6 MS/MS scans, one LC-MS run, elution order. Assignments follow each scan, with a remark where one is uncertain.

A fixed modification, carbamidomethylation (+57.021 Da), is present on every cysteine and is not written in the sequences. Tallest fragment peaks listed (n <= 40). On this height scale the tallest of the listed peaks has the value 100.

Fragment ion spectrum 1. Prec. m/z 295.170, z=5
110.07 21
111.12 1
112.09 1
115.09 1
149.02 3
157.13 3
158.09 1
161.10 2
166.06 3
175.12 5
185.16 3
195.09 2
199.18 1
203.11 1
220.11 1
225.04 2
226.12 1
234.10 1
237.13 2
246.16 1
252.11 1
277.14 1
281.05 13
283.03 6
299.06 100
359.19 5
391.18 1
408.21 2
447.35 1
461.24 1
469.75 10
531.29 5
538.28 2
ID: ALLVHGGHRPSTAR
Certainty: probable, 90%
Alternatives: none close
Molecular formula: C63H106N24O17
Bond coverage: 5 of 13
Fragment assignments: [(175.12, "y1"), (246.16, "y2"), (531.29, "y5"), (469.75, "y9^2"), (538.28, "y10^2"), (359.19, "y10^3"), (158.09, "y1-NH3"), (461.24, "y9-NH3^2"), (157.13, "a2"), (252.11, "internal-HGG"), (408.21, "internal-GGHR"), (110.07, "imm. H"), (112.09, "imm. R-NH3")]

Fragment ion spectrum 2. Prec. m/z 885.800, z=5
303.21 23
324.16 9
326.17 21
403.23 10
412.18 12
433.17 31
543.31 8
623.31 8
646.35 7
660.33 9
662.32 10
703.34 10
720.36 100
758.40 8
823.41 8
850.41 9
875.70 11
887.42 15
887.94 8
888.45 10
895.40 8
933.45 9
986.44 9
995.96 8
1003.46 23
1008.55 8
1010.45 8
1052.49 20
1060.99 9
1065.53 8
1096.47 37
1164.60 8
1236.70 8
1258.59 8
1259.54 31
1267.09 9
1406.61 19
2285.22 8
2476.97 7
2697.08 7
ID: VCQPPPEILHGEHTPSHQDNFSPGQEVFYSCEPGYDLR with an M+1 precursor
Certainty: uncertain, 50%
Alternatives: something else (uncertain, 50%)
Fragment assignments: [(403.23, "y3"), (623.31, "y5"), (720.36, "y6"), (1096.47, "y9"), (1259.54, "y10"), (1406.61, "y11"), (703.34, "y6-NH3"), (324.16, "internal-PPE"), (412.18, "internal-PGQE"), (433.17, "internal-PGYD")]

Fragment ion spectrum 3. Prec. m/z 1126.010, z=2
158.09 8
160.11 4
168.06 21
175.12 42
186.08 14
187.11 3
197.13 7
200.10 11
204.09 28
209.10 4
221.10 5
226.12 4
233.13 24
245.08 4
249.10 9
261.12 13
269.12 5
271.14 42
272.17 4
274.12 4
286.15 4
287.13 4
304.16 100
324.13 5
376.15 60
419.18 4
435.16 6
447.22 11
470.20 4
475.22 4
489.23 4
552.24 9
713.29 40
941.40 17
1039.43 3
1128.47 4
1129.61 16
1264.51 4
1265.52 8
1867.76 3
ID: AAQLPYDVQHADIDYMDER with an M+1 precursor
Certainty: probable, 90%
Alternatives: none close
Molecular formula: C97H144N26O34S
Bond coverage: 7 of 18
Fragment assignments: [(175.12, "y1"), (304.16, "y2"), (419.18, "y3"), (713.29, "y5"), (941.40, "y7"), (1264.51, "y10"), (271.14, "b3"), (158.09, "y1-NH3"), (286.15, "y2-H2O"), (287.13, "y2-NH3"), (200.10, "internal-AQ"), (209.10, "internal-HA"), (233.13, "internal-PY-CO"), (245.08, "internal-DE"), (261.12, "internal-PY"), (324.13, "internal-HAD"), (376.15, "internal-PYD"), (489.23, "internal-LPYD"), (1265.52, "y10+i")]

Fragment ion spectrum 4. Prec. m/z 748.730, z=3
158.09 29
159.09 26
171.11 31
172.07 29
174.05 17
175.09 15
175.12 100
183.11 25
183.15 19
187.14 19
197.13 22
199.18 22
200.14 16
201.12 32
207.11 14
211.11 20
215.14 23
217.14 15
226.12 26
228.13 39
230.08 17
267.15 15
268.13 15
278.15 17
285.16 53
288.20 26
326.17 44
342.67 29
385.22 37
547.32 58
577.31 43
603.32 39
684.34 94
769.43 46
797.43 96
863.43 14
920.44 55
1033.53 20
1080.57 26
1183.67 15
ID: RIDQNGIISTLLGSNDLTSAR
Certainty: probable, 90%
Alternatives: none close
Molecular formula: C93H162N30O34
Bond coverage: 8 of 20
Fragment assignments: [(175.12, "y1"), (547.32, "y5"), (863.43, "y8"), (920.44, "y9"), (1033.53, "y10"), (385.22, "b3"), (684.34, "b6"), (342.67, "b6^2"), (797.43, "b7"), (158.09, "y1-NH3"), (1080.57, "b10-H2O"), (769.43, "a7"), (171.11, "internal-GI"), (172.07, "internal-NG"), (183.11, "internal-IS-H2O"), (187.14, "internal-TL-CO"), (197.13, "internal-TL-H2O"), (201.12, "internal-IS"), (215.14, "internal-TL"), (230.08, "internal-ND"), (285.16, "internal-NGI")]

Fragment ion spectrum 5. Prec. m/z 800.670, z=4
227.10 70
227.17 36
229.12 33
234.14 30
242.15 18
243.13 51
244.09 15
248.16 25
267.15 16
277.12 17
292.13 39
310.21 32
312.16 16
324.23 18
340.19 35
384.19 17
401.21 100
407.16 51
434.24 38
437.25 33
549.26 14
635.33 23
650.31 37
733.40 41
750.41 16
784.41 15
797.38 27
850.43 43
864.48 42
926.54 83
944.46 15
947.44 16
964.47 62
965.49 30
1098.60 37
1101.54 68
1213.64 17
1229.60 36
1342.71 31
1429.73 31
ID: IVYQDLEPLILTIEESIQHNSSFKPER with an M+1 precursor
Certainty: probable, 85%
Alternatives: IVYQ(+0.98)DLEPLILTIEESIQHNSSFKPER (outside chance, 5%)
The extra dalton could be deamidation or an isotope peak.
Molecular formula: C144H228N36O46
Bond coverage: 7 of 26
Fragment assignments under the best match: [(401.21, "y3"), (850.43, "y7"), (964.47, "y8"), (1101.54, "y9"), (1229.60, "y10"), (1342.71, "y11"), (1429.73, "y12"), (384.19, "y3-NH3"), (947.44, "y8-NH3"), (324.23, "internal-PLI"), (340.19, "internal-LEP"), (407.16, "internal-YQD")]

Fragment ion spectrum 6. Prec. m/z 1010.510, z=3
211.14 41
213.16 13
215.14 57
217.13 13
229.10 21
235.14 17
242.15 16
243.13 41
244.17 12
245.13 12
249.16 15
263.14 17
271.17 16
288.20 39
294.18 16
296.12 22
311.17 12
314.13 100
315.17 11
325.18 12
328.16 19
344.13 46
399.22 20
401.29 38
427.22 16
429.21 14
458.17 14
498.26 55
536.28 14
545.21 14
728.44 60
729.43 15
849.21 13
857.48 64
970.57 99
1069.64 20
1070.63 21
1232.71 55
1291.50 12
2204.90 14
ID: LEWPTDLAVNPMDN(+0.98)SLYVLENNVILR
Certainty: uncertain, 45%
Alternatives: LEWPTDLAVN(+0.98)PMDNSLYVLENNVILR (uncertain, 40%); something else (outside chance, 15%)
The peaks do not settle the modification site.
Fragment assignments under the best match: [(288.20, "y2"), (401.29, "y3"), (728.44, "y6"), (857.48, "y7"), (970.57, "y8"), (1069.64, "y9"), (1232.71, "y10"), (243.13, "b2"), (429.21, "b3"), (271.17, "y2-NH3"), (215.14, "a2"), (213.16, "internal-VL"), (229.10, "internal-NN"), (235.14, "internal-YV-CO"), (263.14, "internal-YV"), (296.12, "internal-PTD-H2O"), (311.17, "internal-VNP"), (314.13, "internal-PTD"), (328.16, "internal-NNV"), (344.13, "internal-PMD"), (399.22, "internal-DLAV"), (427.22, "internal-PTDL"), (458.17, "internal-NPMD"), (498.26, "internal-PTDLA"), (1070.63, "y9+i")]

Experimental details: The sample originates from Homo sapiens. Conditions of this sample: material: urinary exosomes. Digest: trypsin. For these spectra the fragmentation method was HCD.